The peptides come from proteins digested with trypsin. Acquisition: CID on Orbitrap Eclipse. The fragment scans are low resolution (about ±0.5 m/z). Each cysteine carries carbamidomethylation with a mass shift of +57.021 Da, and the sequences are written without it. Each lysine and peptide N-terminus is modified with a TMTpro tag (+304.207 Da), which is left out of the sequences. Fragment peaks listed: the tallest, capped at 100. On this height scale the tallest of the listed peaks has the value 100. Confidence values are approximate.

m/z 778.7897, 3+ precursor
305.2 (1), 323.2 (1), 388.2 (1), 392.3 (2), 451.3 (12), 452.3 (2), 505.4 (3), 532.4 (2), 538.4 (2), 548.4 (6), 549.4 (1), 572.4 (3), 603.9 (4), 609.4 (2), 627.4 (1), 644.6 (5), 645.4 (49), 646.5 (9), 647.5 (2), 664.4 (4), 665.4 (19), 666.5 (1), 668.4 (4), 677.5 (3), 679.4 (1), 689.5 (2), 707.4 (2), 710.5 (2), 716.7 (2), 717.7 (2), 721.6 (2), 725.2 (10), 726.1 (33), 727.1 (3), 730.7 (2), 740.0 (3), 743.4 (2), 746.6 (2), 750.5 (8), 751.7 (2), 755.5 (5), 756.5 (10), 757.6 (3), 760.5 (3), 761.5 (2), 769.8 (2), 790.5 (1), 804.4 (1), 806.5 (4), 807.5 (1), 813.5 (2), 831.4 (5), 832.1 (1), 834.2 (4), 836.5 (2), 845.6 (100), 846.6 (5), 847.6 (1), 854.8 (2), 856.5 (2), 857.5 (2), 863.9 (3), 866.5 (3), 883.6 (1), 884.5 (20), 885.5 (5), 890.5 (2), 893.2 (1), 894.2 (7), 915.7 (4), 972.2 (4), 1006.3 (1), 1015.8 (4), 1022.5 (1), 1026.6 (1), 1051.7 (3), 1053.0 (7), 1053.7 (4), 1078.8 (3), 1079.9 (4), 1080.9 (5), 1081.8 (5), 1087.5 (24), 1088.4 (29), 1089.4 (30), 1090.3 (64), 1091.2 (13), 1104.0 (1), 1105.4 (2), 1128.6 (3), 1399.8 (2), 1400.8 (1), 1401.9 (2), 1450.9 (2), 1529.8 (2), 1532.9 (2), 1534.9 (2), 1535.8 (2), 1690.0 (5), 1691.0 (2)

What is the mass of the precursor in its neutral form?
Taking the proton mass 1.00728 off the m/z and then multiplying by 3 gives 2333.347 Da.

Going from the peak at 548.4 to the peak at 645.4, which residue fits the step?
They sit 97.0 apart, and that matches proline (P) (residue mass 97.1).

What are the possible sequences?
SLYSEPFKEPPK (0.99)

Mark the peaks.
y1 451.3, y2 548.4, y3 645.4, y5^2 603.9, y6^2 677.5, y7 1450.9, y7^2 726.1, y9^2 834.2, y10^2 915.7, y11^2 972.2, b1 392.3, b2 505.4, b3 668.4, b4 755.5, b5 884.5, b7 1128.6, b9 1690.0, b9^2 845.6, b10^2 894.2, y4-H2O 756.5, b5-H2O 866.5, b9-H2O^2 836.5, y1 13C 452.3, y2 13C 549.4, y3 13C 646.5, y4-H2O 13C 757.6, b5 13C 885.5, b9 13C 1691.0

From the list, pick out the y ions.
y1, y2, y3, y5, y6, y7, y9, y10 and y11.

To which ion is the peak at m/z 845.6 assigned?
The peak at m/z 845.6 belongs to b9^2, i.e. the first 9 residues (SLYSEPFKE), charge 2+.

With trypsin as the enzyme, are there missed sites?
Yes; the enzyme missed 1, after K8.

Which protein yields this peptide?
Microtubule-associated protein 6 (MAP6, Q96JE9), residues 362 to 373.